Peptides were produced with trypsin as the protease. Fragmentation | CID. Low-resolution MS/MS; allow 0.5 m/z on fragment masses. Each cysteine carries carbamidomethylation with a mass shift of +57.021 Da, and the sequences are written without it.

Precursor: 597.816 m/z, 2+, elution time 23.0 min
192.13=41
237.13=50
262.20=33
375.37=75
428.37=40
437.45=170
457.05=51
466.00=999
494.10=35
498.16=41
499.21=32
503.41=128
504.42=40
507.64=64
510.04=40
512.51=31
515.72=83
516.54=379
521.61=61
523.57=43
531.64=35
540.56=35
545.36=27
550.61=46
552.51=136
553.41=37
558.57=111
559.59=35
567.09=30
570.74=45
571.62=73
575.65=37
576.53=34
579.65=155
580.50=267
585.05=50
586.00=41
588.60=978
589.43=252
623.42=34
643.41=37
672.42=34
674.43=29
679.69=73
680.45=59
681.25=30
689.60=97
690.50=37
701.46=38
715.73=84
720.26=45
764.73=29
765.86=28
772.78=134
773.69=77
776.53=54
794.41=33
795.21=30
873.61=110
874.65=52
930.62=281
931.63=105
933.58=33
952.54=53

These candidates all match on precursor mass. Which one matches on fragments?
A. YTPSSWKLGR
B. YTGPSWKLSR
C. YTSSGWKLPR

Answer: B
Compare the matched b and y ions: 3 for A, 11 for B and 3 for C.

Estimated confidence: 99%
Peak annotations: {"a2": 237.13, "y2": 262.20, "y3": 375.37, "y7^2+": 437.45, "y8^2+": 466.00, "y4": 503.41, "y4 13C": 504.42, "y9^2+": 516.54, "parent-H2O^2+": 588.60, "b6-H2O": 674.43, "y5": 689.60, "y5 13C": 690.50, "y6": 776.53, "y7": 873.61, "y7 13C": 874.65, "y8": 930.62, "y8 13C": 931.63, "b8": 933.58}